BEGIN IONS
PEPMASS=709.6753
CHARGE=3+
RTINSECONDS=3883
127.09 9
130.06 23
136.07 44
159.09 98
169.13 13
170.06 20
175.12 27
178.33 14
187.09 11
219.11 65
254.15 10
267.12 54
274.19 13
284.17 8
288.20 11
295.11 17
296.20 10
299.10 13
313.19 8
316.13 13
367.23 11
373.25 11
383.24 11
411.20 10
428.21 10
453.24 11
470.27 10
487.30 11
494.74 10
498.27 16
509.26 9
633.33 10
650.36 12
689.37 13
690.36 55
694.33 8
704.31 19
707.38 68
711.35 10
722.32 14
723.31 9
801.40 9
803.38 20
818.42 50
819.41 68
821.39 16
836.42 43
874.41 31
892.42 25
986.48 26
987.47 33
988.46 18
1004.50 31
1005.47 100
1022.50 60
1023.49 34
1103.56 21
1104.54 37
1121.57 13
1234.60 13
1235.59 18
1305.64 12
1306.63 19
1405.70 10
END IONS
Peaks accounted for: no assignments
ID: none found

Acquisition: Taxonomy: Homo sapiens. Sample conditions: strain: HEK293T; material: cells; treatment: bait: NME4. Protein cleavage by trypsin. Instrument = Q Exactive HF; fragmentation = HCD.